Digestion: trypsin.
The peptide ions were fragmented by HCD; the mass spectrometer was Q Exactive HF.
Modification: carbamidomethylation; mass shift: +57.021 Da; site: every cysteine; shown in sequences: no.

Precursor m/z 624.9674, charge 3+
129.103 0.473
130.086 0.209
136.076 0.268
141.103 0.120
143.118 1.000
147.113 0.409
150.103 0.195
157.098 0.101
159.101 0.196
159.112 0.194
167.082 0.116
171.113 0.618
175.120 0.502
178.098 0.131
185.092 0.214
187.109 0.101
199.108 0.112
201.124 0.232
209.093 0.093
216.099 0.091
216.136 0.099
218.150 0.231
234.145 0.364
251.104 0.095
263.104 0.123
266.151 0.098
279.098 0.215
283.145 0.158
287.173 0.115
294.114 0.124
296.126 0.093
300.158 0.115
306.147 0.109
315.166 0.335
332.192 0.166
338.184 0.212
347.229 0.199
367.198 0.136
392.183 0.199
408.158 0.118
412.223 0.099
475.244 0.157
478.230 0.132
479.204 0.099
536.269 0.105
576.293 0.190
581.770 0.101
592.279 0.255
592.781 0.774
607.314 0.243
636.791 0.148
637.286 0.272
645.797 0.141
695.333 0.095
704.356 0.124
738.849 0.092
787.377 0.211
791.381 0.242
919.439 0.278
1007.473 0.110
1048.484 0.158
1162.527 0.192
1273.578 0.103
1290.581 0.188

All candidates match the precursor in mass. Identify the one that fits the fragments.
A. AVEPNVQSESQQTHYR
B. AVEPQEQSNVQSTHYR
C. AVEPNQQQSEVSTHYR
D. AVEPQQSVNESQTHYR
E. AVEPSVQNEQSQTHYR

E - AVEPSVQNEQSQTHYR. Matches (b and y ions) = 11 for A, 9 for B, 8 for C, 10 for D and 17 for E.

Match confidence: 0.99
Marked peaks: 136.076 = Y immonium | 143.118 = a2+ | 157.098 = int(PS-CO) | 159.112 = int(SV-CO) | 167.082 = int(PS-H2O) | 171.113 = b2+ | 175.120 = y1+ | 185.092 = int(PS) | 187.109 = int(SV) | 216.099 = int(QS) | 300.158 = b3+ | 315.166 = int(SVQ) | 338.184 = y2+ | 412.223 = int(PSVQ) | 475.244 = y3+ | 576.293 = y4+ | 581.770 = y9++ | 636.791 = y10-H2O++ | 637.286 = y10-NH3++ | 645.797 = y10++ | 695.333 = y11++ | 704.356 = y5+ | 738.849 = y12++ | 787.377 = y13++ | 791.381 = y6+ | 919.439 = y7+ | 1048.484 = y8+ | 1162.527 = y9+ | 1273.578 = y10-NH3+ | 1290.581 = y10+